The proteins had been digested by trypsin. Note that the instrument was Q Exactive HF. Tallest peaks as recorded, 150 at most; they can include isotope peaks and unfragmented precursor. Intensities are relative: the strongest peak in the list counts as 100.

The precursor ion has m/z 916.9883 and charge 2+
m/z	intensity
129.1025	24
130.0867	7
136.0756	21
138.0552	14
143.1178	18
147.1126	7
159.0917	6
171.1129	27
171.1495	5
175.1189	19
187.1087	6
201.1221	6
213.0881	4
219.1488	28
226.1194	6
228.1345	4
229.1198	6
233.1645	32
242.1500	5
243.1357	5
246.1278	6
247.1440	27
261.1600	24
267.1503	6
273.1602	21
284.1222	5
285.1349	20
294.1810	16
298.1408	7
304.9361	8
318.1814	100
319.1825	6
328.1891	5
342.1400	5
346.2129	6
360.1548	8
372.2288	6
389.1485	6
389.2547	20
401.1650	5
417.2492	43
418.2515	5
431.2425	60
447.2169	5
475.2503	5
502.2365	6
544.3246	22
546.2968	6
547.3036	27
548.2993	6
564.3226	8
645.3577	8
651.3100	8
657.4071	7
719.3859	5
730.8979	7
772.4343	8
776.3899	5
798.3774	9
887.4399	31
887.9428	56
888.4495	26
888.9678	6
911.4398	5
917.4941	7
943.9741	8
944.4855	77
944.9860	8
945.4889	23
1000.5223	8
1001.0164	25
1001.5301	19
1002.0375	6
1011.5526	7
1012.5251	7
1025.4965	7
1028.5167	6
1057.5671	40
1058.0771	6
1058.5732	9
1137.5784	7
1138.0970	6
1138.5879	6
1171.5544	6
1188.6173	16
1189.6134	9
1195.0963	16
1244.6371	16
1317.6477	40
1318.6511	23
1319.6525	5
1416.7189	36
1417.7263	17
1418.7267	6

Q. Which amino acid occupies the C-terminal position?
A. It is lysine (K).

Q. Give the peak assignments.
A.
mz,ion
147.1126,y1
294.1810,y2
431.2425,y3
544.3246,y4
657.4071,y5
772.4343,y6
944.4855,y8
1057.5671,y9
1188.6173,y10
1317.6477,y11
1416.7189,y12
171.1129,b2
318.1814,b3
417.2492,b4
645.3577,b6
129.1025,y1-H2O
130.0867,y1-NH3
143.1178,a2
389.2547,a4
201.1221,int. VE-CO
219.1488,int. VF-CO
229.1198,int. VE
247.1440,int. VF
285.1349,int. HF
328.1891,int. VVE
346.2129,int. VFV
401.1650,int. LGDD
319.1825,b3 isotope
418.2515,b4 isotope
945.4889,y8 isotope
1058.5732,y9 isotope
1189.6134,y10 isotope
1318.6511,y11 isotope
1319.6525,y11 2nd isotope
1417.7263,y12 isotope
1418.7267,y12 2nd isotope

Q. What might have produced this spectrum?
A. AVFVVEMLGDDIIHFK (near certain)

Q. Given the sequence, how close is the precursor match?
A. With a calculated m/z of 916.9844, the error comes to +4.3 ppm.